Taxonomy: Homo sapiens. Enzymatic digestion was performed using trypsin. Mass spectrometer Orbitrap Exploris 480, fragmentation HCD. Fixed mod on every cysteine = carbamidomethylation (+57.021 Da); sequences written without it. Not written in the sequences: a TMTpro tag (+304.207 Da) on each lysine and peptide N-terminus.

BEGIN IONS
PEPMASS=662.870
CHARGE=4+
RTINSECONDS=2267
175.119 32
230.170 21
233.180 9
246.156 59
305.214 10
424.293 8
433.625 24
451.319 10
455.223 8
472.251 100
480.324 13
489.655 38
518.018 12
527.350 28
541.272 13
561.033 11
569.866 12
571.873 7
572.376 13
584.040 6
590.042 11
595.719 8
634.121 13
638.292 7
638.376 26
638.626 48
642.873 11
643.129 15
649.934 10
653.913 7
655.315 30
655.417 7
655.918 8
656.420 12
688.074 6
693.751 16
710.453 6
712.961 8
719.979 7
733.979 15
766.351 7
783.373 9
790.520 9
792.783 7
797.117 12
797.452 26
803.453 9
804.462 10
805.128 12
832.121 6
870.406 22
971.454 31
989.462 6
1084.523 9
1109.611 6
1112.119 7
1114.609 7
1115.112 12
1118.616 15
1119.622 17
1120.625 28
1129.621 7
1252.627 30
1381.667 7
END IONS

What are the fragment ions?
175.119 -> y1 +R, 246.156 -> y2 +A, 472.251 -> y4 +PE, 649.934 -> b3++ +KKE, 433.625 -> b3+++, 733.979 -> b5++ +PA, 489.655 -> b5+++, 790.520 -> b6++ +I, 527.350 -> b6+++, 561.033 -> b7+++ +T, 590.042 -> b8+++ +S, 455.223 -> y4-NH3, 541.272 -> y5-H3PO4, 655.315 -> y6-H3PO4, 783.373 -> y7-H3PO4, 870.406 -> y8-H3PO4, 971.454 -> y9-H3PO4, 1252.627 -> y12-H3PO4, 1381.667 -> y13-H3PO4, 638.376 -> p-H3PO4++++, 305.214 -> cleaved tag, 638.626 -> p-H3PO4++++ iso1

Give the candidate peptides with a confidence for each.
KKEPAITSQNS(+79.97)PEAR (very strong)

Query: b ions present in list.
b3, b5, b6, b7 and b8.

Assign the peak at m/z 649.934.
The signal at m/z 649.934 is annotated b3++: the first 3 residues (KKE), charge 2+.